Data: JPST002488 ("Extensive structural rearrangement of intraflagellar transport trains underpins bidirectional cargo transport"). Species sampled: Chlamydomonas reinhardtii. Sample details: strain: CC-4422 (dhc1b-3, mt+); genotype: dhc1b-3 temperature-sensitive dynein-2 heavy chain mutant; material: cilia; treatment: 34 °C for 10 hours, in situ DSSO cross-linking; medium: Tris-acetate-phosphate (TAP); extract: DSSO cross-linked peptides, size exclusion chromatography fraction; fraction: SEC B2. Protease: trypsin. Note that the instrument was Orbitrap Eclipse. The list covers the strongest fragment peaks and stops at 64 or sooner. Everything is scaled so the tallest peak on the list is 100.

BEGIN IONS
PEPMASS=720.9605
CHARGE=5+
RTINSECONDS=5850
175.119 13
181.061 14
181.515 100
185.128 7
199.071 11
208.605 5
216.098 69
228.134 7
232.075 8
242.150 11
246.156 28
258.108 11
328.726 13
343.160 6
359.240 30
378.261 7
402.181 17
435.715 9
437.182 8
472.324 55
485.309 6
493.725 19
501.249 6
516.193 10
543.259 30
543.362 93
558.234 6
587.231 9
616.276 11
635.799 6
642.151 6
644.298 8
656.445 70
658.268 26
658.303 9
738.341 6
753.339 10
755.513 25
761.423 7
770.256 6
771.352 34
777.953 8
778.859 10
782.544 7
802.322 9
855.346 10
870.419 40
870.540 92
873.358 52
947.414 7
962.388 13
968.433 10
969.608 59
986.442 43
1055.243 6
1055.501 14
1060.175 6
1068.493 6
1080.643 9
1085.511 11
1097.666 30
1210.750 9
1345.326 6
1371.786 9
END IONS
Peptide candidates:
* SQPSDDTAALVQGMTASEQELAC(cam)LQVDVLALLAR | 99%
Modifications: carbamidomethylation on C23
Chemical formula: C151H254N42O55S2
Calculated mass: 3599.7811 Da
Explained intensity: 66%
Backbone bonds with an ion: 17 of 33
Precursor neutral mass: 3599.766 Da
Stretches of unproven order: S1-Q2, P3-A8, Q12-E20, L21-C23
Annotation: 175.119 is y(1); 185.128 is int. AL; 199.071 is b(2)-17; 216.098 is b(2); 228.134 is int. VQ; 232.075 is int. AC(cam); 242.150 is int. LQ; 246.156 is y(2); 258.108 is int. EQ; 328.726 is y(6)^2+; 343.160 is int. QVD; 359.240 is y(3); 378.261 is y(7)^2+; 402.181 is int. C(cam)LQ; 472.324 is y(4); 485.309 is y(9)^2+; 501.249 is int. C(cam)LQV; 516.193 is int. PSDDT; 543.362 is y(5); 587.231 is int. PSDDTA; 656.445 is y(6); 755.513 is y(7); 777.953 is y(14)^2+; 802.322 is b(8); 855.346 is b(9)-18; 870.540 is y(8); 873.358 is b(9); 968.433 is b(10)-18; 969.608 is y(9); 986.442 is b(10); 1068.493 is b(11)-17; 1080.643 is y(10)-17; 1085.511 is b(11); 1097.666 is y(10); 1210.750 is y(11)